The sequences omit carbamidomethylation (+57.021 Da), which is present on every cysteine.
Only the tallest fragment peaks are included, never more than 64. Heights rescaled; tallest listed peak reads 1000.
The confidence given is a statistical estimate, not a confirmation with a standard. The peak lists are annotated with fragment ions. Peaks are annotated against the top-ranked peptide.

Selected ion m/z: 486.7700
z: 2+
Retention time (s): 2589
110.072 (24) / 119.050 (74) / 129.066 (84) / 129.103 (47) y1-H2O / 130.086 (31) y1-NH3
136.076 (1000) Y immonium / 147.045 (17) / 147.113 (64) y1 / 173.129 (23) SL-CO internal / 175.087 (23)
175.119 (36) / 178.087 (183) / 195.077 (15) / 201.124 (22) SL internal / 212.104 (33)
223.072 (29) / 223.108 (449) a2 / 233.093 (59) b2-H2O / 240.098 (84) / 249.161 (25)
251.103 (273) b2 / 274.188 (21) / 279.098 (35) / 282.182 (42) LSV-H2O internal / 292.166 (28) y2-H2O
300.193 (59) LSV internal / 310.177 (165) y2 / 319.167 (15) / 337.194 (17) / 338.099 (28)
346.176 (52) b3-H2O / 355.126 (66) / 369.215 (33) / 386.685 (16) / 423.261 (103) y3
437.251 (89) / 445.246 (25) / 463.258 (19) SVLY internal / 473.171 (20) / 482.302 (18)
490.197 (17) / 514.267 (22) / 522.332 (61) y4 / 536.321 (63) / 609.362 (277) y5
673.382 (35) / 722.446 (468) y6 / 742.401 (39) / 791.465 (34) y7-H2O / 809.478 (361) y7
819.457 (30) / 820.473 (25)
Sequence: YSLSVLYK
Probability: 0.90
Modified residues: none | Theoretical neutral mass: 971.5328 Da | Share of listed intensity explained: 75% | Backbone bonds with an ion: 7 of 7 | Protein: Synaptobrevin homolog YKT6 (YKT6, O15498) | Residues: 4-11 | Observed mass: 971.525 Da | Residues the ladder does not order: none

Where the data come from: Source organism: Homo sapiens. MS/MS fragmentation: HCD.